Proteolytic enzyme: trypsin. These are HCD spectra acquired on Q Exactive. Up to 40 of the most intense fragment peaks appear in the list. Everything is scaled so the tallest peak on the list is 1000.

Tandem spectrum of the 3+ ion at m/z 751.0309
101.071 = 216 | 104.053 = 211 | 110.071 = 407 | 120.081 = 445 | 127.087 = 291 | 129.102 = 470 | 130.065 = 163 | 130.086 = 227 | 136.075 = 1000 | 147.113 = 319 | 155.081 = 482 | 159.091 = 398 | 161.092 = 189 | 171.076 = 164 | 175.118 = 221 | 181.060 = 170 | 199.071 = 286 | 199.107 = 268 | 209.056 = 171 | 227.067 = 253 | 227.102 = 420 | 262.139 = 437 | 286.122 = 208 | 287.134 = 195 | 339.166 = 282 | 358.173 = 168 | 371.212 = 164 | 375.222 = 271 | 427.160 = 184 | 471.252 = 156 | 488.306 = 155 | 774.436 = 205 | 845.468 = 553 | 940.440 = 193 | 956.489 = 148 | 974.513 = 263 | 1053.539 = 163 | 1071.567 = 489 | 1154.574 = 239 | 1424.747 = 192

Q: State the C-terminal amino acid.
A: The residue is lysine (K).

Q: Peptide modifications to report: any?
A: Yes, record oxidation on M5.

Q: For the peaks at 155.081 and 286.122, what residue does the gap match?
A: The spacing comes out at 131.041. That corresponds to methionine (M), residue mass 131.040.

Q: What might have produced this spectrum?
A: GPMIM[+15.9949]SGYVNNPEATNALIDK (prob. 95%)

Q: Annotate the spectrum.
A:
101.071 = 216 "unassigned" | 104.053 = 211 "imm M" | 110.071 = 407 "unassigned" | 120.081 = 445 "unassigned" | 127.087 = 291 "a2" | 129.102 = 470 "y1-18" | 130.065 = 163 "unassigned" | 130.086 = 227 "y1-17" | 136.075 = 1000 "imm Y" | 147.113 = 319 "y1" | 155.081 = 482 "b2" | 159.091 = 398 "unassigned" | 161.092 = 189 "unassigned" | 171.076 = 164 "unassigned" | 175.118 = 221 "unassigned" | 181.060 = 170 "unassigned" | 199.071 = 286 "unassigned" | 199.107 = 268 "int(PE-28)" | 209.056 = 171 "unassigned" | 227.067 = 253 "unassigned" | 227.102 = 420 "int(PE)" | 262.139 = 437 "y2" | 286.122 = 208 "b3" | 287.134 = 195 "int(ATN)" | 339.166 = 282 "unassigned" | 358.173 = 168 "int(ATNA)" | 371.212 = 164 "unassigned" | 375.222 = 271 "y3" | 427.160 = 184 "unassigned" | 471.252 = 156 "unassigned" | 488.306 = 155 "y4" | 774.436 = 205 "y7" | 845.468 = 553 "y8" | 940.440 = 193 "unassigned" | 956.489 = 148 "unassigned" | 974.513 = 263 "y9" | 1053.539 = 163 "unassigned" | 1071.567 = 489 "y10" | 1154.574 = 239 "unassigned" | 1424.747 = 192 "unassigned"

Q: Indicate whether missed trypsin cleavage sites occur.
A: None.

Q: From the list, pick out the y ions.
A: y1, y2, y3, y4, y7, y8, y9 and y10.

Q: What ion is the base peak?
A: The signal at m/z 136.075 is annotated imm Y: the immonium ion of tyrosine.

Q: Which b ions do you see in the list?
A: b2 and b3.